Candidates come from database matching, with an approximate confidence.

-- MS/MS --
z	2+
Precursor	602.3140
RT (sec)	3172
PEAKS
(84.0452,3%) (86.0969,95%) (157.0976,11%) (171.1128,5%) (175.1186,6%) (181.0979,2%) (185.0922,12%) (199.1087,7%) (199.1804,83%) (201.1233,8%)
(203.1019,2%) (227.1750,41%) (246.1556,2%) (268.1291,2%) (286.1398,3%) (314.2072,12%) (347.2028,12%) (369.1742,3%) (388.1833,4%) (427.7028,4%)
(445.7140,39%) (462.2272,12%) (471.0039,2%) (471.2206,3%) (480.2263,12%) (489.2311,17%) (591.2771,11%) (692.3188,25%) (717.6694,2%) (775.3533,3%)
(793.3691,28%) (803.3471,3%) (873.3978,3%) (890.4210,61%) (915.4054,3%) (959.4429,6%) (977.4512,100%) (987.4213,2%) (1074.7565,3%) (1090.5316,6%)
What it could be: {"SLLPSESHRR with a sodium ion in place of a proton (+21.982 Da); the site is not settled": "90%"}
Protein: Centrosome-associated protein 350 (Cep350, E9Q309); Protein's organism: Mus musculus; Observed mass: 1202.613 Da
Fragment annotation:
86.0969,immonium L/I
890.4210,y7
445.7140,y7²⁺
793.3691,y6
314.2072,b3
201.1233,b2
175.1186,y1
388.1833,y6-H2O²⁺
775.3533,y6-H2O

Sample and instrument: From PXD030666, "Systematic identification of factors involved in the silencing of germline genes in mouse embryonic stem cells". Taxon: Mus musculus. The study seeks factors that silence germline genes in mouse embryonic stem cells, using a genome-wide CRISPR knockout screen with a Dazl-GFP reporter. For proteomics, endogenous USP7 was immunoprecipitated from wild-type and Usp7-knockout embryonic stem cells in three independent experiments. The knockout cells serve as the negative control for identifying USP7 interactors. Conditions of this sample: material: embryonic stem cells; genotype: Usp7 knockout; treatment: anti-USP7 immunoprecipitation; extract: USP7 immunoprecipitate. The enzyme used for digestion was trypsin. Analysis was carried out on Q Exactive Plus.